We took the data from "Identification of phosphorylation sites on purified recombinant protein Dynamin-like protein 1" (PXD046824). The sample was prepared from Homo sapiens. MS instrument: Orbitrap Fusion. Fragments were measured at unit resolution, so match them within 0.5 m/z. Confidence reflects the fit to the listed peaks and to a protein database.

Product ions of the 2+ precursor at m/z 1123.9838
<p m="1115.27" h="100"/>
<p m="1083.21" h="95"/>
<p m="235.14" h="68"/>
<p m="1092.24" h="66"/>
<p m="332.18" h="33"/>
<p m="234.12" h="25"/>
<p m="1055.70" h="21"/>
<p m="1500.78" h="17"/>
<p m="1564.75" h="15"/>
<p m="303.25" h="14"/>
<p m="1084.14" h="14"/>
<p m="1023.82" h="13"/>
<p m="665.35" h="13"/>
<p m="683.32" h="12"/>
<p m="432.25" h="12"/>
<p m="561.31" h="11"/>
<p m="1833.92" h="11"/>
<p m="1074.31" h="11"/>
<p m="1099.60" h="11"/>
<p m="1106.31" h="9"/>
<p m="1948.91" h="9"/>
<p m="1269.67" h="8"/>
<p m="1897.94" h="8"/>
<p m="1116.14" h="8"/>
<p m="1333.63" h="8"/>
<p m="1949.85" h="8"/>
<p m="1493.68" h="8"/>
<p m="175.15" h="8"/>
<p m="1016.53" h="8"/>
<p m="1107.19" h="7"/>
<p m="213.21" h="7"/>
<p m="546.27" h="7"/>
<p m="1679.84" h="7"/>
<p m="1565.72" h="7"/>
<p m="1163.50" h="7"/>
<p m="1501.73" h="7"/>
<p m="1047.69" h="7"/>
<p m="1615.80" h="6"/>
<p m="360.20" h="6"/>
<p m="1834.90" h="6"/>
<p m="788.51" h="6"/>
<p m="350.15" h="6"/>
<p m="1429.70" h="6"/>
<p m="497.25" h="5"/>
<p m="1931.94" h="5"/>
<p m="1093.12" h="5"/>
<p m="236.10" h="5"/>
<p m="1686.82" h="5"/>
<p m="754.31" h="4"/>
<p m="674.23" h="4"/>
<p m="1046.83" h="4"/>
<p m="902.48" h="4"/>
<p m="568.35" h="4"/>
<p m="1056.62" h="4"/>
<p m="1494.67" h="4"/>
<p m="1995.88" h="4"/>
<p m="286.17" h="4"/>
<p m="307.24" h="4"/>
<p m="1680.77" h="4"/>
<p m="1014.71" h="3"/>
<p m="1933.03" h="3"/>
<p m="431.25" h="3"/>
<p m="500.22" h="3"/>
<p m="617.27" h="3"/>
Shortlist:
1. HPDFADAC[Carbamidomethyl]GLM[Oxidation]NNNIEEQR - 99%
Elemental formula: C91H139N29O34S2; Monoisotopic mass: 2245.9481 Da; Bond coverage: 16 of 18; Taxon: Homo sapiens; Measured neutral mass: 2245.953 Da
What each peak is:
m/z 175.15: y1
m/z 235.14: b2
m/z 286.17: y2-NH3
m/z 303.25: y2
m/z 332.18: b3-H2O
m/z 350.15: b3
m/z 432.25: y3
m/z 497.25: b4
m/z 561.31: y4
m/z 568.35: b5
m/z 665.35: b6-H2O
m/z 683.32: b6
m/z 754.31: b7
m/z 788.51: y6
m/z 902.48: y7
m/z 1016.53: y8
m/z 1055.70: y18++
m/z 1115.27: precursor-H2O++
m/z 1163.50: y9
m/z 1333.63: y11
m/z 1493.68: y12
m/z 1494.67: y12 13C
m/z 1564.75: y13
m/z 1565.72: y13 13C
m/z 1679.84: y14
m/z 1680.77: y14 13C
m/z 1686.82: b15
m/z 1897.94: y16
m/z 1995.88: y17-NH3